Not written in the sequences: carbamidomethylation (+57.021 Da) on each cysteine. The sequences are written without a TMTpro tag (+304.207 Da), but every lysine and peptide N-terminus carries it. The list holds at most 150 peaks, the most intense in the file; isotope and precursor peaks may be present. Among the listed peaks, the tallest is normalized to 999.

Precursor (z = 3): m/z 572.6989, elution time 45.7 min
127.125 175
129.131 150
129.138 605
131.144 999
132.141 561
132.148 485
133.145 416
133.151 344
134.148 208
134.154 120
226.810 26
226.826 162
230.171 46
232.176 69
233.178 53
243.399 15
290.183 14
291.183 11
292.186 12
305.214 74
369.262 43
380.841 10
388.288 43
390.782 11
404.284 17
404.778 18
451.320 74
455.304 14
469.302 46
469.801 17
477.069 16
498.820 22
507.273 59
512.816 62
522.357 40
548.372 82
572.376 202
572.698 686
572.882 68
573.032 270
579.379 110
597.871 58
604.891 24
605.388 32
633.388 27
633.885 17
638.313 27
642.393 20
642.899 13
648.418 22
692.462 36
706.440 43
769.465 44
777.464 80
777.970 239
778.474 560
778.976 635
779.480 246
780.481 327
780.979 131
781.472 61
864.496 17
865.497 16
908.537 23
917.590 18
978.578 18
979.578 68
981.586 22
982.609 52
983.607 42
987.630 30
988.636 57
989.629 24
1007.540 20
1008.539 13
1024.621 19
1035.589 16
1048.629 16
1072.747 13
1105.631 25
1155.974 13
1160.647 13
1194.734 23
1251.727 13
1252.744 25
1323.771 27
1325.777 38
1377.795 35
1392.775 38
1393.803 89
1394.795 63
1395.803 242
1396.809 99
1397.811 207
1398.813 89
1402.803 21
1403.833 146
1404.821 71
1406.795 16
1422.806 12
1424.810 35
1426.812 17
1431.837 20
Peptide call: KAESLGAK (prob. 0.90)
Chemical formula: C58[13C]21H137N13[15N]6O21
Theoretical neutral mass: 1715.0763 Da
Mass error: -0.8 ppm
Explained intensity: 53%
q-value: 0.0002
Observed mass: 1715.075 Da
Order not fixed by the main ion series: none
Peak assignments: 131.14 reporter, 572.70 p+++, 129.14 reporter, 132.14 reporter, 132.15 reporter, 133.15 reporter, 133.15 reporter, 573.03 p+++ isotope, 134.15 reporter, 127.13 reporter, 129.13 reporter, 134.15 reporter, 579.38 y3+, 305.21 whole tag, 451.32 y1+, 979.58 y7+, 512.82 b4++, 597.87 b6++, 469.30 b3++, 369.26 b1++, 522.36 y2+, 692.46 y4+, 633.39 b7++, 1194.73 b6+, 908.54 y6+, 1024.62 b4+, 404.78 b2++, 469.80 b3++ isotope, 633.89 b7++ isotope

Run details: Digestion: trypsin. Acquired on Orbitrap Fusion Lumos.